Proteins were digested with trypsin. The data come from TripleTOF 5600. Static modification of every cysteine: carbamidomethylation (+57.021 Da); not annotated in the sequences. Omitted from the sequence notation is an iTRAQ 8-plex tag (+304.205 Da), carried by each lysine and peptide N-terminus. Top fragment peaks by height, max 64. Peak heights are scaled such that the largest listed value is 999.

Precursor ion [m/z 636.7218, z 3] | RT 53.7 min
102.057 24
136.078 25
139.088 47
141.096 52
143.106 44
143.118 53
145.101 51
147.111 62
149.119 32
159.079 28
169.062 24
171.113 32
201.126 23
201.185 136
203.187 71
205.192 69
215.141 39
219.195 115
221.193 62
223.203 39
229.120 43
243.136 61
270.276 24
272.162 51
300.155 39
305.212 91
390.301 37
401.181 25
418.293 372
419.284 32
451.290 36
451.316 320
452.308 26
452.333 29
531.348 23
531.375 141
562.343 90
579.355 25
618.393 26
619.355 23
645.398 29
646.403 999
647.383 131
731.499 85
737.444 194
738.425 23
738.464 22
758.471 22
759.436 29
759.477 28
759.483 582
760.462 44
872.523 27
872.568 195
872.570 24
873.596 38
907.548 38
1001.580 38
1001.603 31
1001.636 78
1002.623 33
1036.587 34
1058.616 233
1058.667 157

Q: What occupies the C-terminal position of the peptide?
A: K = lysine.

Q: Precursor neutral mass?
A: From (m/z − 1.00728) × 3 we get 1907.144 Da.

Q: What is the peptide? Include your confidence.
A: LLDLLEGLTGQK
How sure: 99%

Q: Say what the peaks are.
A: 646.40 [b3], 759.48 [b4], 418.29 [b1], 451.32 [y1], 1058.62 [b7], 737.44 [y4], 531.38 [b2], 305.21 [whole tag], 562.34 [y2-NH3], 143.12 [internal GL-CO], 300.16 [internal LEG], 907.55 [y6], 390.30 [a1], 1036.59 [y7], 171.11 [internal GL], 1001.60 [b6], 872.57 [b5], 619.36 [y3-NH3]

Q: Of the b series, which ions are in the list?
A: b1, b2, b3, b4, b5, b6 and b7.

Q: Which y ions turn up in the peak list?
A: y1, y4, y6 and y7.

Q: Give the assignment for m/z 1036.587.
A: It is y7 at m/z 1036.587: the last 7 residues (EGLTGQK), charge 1+.